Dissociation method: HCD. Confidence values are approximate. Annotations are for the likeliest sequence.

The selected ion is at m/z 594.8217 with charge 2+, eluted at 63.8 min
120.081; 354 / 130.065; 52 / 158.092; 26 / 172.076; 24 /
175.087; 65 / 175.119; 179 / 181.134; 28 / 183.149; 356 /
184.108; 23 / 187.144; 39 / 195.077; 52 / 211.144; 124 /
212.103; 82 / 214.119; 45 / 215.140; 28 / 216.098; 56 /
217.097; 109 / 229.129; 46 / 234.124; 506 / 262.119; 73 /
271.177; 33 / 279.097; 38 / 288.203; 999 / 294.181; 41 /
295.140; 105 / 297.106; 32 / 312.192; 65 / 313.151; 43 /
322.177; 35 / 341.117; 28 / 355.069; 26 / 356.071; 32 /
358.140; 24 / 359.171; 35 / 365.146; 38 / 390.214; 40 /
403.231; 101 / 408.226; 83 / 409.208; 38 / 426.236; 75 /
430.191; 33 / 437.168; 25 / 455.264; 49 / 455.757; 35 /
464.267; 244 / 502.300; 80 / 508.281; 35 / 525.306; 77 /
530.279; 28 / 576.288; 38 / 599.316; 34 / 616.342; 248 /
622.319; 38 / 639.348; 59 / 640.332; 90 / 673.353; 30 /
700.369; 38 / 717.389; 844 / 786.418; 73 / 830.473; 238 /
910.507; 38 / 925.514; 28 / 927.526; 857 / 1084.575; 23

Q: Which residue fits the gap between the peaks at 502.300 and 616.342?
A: A difference of 114.042 is observed; it matches asparagine (N), residue mass 114.043.

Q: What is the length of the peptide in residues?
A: Residue count: 10.

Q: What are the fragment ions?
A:
175.119	y1 +R
288.203	y2 +L
403.231	y3 +D
502.300	y4 +V
616.342	y5 +N
717.389	y6 +T
830.473	y7 +I
927.526	y8 +P
464.267	y8 2+
262.119	b2 +NF
359.171	b3 +P
786.418	b7
158.092	y1-NH3
271.177	y2-NH3
599.316	y5-NH3
700.369	y6-NH3
910.507	y8-NH3
455.264	y8-H2O 2+
455.757	y8-NH3 2+
234.124	a2
183.149	internal PI-CO
187.144	internal IT-CO
211.144	internal PI
214.119	internal NV
215.140	internal IT
216.098	internal TN
294.181	internal PIT-H2O
312.192	internal PIT
426.236	internal PITN
430.191	internal TNVD
525.306	internal PITNV
640.332	internal PITNVD
120.081	immonium F

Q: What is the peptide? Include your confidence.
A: NFPITNVDLR
How sure: near certain, 99%
Alternative assignments: none close